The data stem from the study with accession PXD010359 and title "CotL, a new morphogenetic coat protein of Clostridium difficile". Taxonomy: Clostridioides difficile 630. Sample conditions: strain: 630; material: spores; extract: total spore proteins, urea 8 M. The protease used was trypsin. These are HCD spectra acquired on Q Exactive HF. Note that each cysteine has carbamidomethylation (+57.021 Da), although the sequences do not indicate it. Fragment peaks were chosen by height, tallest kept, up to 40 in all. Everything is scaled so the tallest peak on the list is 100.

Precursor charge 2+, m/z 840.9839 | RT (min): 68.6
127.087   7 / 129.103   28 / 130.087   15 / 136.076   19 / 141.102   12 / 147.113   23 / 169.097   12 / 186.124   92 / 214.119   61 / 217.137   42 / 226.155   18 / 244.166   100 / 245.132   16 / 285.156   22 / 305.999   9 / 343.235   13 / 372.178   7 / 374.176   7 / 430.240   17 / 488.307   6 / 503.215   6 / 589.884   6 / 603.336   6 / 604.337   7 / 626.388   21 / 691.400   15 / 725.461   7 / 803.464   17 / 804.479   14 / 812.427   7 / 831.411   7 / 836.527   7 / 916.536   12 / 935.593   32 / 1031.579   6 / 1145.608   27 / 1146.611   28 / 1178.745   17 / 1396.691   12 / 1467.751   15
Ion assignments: 147.11 = y1 +K, 244.17 = y2 +P, 343.24 = y3 +V, 1178.75 = y11, 589.88 = y11^2, 245.13 = b2 +MI, 374.18 = b3 +E, 503.22 = b4 +E, 812.43 = b7 +PIV, 129.10 = y1-H2O, 130.09 = y1-NH3, 226.16 = y2-H2O, 217.14 = a2, 372.18 = internal IEE
First choice: MIEEPIVKGDIIVPK
Assignment confidence: 99%
Mods: none | Chemical formula: C77H133N17O22S | Precursor mass error: +0.0 ppm | Matched intensity: 38% | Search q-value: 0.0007 | Source protein: Elongation factor 4 (lepA, Q182F4) | Organism: Clostridioides difficile | Residues whose order the peaks leave open: M1-I2, P5-V7, K8-I12